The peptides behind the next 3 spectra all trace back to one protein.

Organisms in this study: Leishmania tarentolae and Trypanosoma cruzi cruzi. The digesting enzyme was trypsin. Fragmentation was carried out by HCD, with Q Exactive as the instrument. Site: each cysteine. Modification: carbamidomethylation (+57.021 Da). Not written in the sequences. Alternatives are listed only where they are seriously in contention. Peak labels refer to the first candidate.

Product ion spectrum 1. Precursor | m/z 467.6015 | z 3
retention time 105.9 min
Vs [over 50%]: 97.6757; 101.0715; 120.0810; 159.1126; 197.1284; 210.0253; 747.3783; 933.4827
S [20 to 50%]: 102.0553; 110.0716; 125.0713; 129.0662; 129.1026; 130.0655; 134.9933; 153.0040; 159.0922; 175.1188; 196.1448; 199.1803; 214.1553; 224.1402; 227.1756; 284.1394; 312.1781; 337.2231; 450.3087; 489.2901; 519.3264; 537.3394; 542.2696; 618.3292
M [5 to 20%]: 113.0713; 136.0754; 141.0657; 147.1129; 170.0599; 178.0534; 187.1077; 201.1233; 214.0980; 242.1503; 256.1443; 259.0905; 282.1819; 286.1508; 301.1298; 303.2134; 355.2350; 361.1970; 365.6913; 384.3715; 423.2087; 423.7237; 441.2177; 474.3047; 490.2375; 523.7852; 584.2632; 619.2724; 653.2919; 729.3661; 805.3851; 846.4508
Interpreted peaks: y1 +K (147.1129), y2 +R (303.2134), y3 +W (489.2901), y4 +E (618.3292), y5 +E (747.3783), y6 +V (846.4508), y6 2+ (423.7237), y7 +S (933.4827), y8 2+ +L (523.7852), b2 +QL (242.1503), b3 +L (355.2350), y1-H2O (129.1026), y5-H2O (729.3661), b2-H2O (224.1402), b3-H2O (337.2231), b4-H2O (450.3087), b5-H2O (537.3394), a1 (101.0715), a2 (214.1553), immonium E (102.0553), immonium W (159.0922)
Candidate: QLLLSVEEWRK
Assignment confidence: high

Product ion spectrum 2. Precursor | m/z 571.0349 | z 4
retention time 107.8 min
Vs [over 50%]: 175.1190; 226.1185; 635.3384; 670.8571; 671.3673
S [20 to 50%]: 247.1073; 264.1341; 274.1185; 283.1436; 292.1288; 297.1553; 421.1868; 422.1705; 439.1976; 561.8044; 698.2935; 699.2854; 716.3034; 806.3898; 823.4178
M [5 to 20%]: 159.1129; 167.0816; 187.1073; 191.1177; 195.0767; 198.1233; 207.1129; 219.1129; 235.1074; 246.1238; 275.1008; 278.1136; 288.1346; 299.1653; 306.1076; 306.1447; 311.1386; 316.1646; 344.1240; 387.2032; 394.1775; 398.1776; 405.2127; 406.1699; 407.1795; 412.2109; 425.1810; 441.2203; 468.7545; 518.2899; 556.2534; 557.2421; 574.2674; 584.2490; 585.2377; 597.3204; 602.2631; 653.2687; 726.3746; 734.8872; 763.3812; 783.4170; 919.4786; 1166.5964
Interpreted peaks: y1 +R (175.1190), y3 +HE (441.2203), y4 +R (597.3204), y4 2+ (299.1653), y6 +PE (823.4178), y6 2+ (412.2109), y7 2+ +I (468.7545), y8 2+ +V (518.2899), y9 2+ +S (561.8044), y10 2+ +F (635.3384), y11 2+ +A (670.8571), y12 2+ +Q (734.8872), y13 2+ +P (783.4170), b2 +QY (292.1288), b3 +F (439.1976), b4 +Y (602.2631), b5 +N (716.3034), y6-NH3 (806.3898), y7-NH3 (919.4786), b2-H2O (274.1185), b2-NH3 (275.1008), b3-H2O (421.1868), b3-NH3 (422.1705), b4-H2O (584.2490), b4-NH3 (585.2377), b5-H2O (698.2935), a2 (264.1341), a4 (574.2674), internal SV-CO (159.1129), internal SV (187.1073), internal AF-CO (191.1177), internal PQ-CO (198.1233), internal FS-CO (207.1129), internal AF (219.1129), internal PQ (226.1185), internal FS (235.1074), internal YN (278.1136), internal YF-CO (283.1436), internal AFS-H2O (288.1346), internal PQA (297.1553), internal AFS (306.1447), internal YF (311.1386), internal AFSV (405.2127), internal FYN (425.1810)
Candidate: QYFYNPQAFSVIPERHER
Assignment confidence: high

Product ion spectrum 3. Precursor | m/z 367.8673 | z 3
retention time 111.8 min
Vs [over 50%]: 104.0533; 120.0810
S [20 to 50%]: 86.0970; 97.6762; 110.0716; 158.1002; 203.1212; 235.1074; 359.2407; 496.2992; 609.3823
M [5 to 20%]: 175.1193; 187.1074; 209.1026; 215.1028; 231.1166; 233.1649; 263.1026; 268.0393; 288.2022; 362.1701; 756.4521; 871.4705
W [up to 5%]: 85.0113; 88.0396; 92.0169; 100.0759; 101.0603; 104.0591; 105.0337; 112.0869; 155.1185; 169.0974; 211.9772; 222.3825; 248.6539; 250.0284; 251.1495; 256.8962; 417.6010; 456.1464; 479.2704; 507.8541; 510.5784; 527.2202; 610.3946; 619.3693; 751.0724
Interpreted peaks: y1 +R (175.1193), y2 +L (288.2022), y3 +A (359.2407), y4 +H (496.2992), y4 2+ (248.6539), y5 +L (609.3823), y6 +F (756.4521), b2 +MV (231.1166), y4-NH3 (479.2704), a2 (203.1212), internal VD-CO (187.1074), internal HA (209.1026), internal VD (215.1028), internal DF-CO (235.1074), internal LH (251.1495), internal DF (263.1026), internal VDF (362.1701), immonium L/I (86.0970), immonium D (88.0396), immonium M (104.0533), immonium H (110.0716), immonium R-NH3 (112.0869), immonium F (120.0810)
Candidate: MVDFLHALR
Assignment confidence: high

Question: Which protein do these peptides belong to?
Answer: Uncharacterized protein (LtaPh_1612200, A0A640KCQ4, Leishmania tarentolae).